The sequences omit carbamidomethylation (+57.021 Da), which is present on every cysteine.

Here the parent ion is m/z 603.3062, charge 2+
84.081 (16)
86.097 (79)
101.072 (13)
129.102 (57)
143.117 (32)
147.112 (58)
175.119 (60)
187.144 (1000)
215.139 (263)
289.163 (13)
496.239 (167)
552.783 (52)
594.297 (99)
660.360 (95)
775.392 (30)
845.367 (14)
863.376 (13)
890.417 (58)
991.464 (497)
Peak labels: 147.112 y1 +K | 660.360 y5 | 775.392 y6 +D | 890.417 y7 +D | 991.464 y8 +T | 496.239 y8^2 | 552.783 y9^2 +L | 215.139 b2 +TL | 129.102 y1-H2O | 187.144 a2 | 594.297 precursor-H2O^2 | 84.081 immonium K-NH3 | 86.097 immonium L/I
Hits: {"TLTDDERLDK": "99%"}
Theoretical neutral mass: 1204.5935 Da
Precursor mass error: +3.6 ppm
Intensity explained: 94%
Bonds covered: 6 of 9
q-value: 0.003
Organism: Pseudomonas putida
Neutral mass: 1204.598 Da
Residues the ladder does not order: E6-D9

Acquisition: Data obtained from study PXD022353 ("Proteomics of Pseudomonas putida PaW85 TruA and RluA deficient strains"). Organism(s): Pseudomonas putida KT2440. The sample: strain: PaW85 (KT2440 isogenic); material: whole cells; genotype: rluA deletion; medium: M9 glucose + casamino acids; time: mid-log phase. Enzyme used for proteolysis: trypsin. Measurements were performed with LTQ Orbitrap XL as the instrument.